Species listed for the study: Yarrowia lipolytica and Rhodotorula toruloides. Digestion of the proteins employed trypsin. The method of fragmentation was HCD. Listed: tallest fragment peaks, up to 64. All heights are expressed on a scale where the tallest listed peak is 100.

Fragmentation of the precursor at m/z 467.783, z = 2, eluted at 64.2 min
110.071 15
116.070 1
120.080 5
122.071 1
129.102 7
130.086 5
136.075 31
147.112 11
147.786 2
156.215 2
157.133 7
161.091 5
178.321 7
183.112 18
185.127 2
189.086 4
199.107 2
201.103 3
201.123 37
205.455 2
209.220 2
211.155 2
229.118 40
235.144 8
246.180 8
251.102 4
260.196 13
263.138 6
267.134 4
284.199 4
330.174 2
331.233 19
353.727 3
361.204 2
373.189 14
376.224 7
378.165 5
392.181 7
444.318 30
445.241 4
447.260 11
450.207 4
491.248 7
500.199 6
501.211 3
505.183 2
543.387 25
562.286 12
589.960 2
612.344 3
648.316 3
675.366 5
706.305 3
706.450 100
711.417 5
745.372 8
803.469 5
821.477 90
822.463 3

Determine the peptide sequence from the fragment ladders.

The precursor at m/z 467.783 with charge 2+ has a neutral mass of 933.551 Da.

y ladder (C-terminus first), start = water + proton (19.018):
y1 147.112: +128.094 = K
y2 260.196: +113.084 = L/I
y3 331.233: +71.037 = A
y4 444.318: +113.085 = L/I
y5 543.387: +99.069 = V
y6 706.450: +163.063 = Y
y7 821.477: +115.027 = D
Last y -> MH+ (whole peptide): 113.08 = L/I

b series, N-terminal residue first, counted from a proton (1.007):
b2 229.118: +228.111 = tentatively D + L/I, or E + V, or M + P, order unknown
b3 392.181: +163.063 = Y
b4 491.248: +99.067 = V
b6 675.366: +184.118 = tentatively A + L/I, order unknown
Subtracting water and the last b ion from MH+: 241.18 = tentatively K + L/I, order unknown

The match is the peptide LDYVLALK. Its calculated mass is 933.554 Da. These steps cannot tell L from I.

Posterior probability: 99%
Peak assignments: 129.102 is y_1-H2O, 130.086 is y_1-NH3, 136.075 is imm Y, 147.112 is y_1, 157.133 is internal-LA-CO, 185.127 is internal-LA, 201.123 is a_2, 229.118 is b_2, 235.144 is internal-YV-CO, 260.196 is y_2, 263.138 is internal-YV, 284.199 is internal-VLA, 331.233 is y_3, 353.727 is y_6 2+, 376.224 is internal-YVL, 378.165 is internal-DYV, 392.181 is b_3, 444.318 is y_4, 447.260 is internal-YVLA, 491.248 is b_4, 543.387 is y_5, 675.366 is b_6, 706.450 is y_6, 803.469 is y_7-H2O, 821.477 is y_7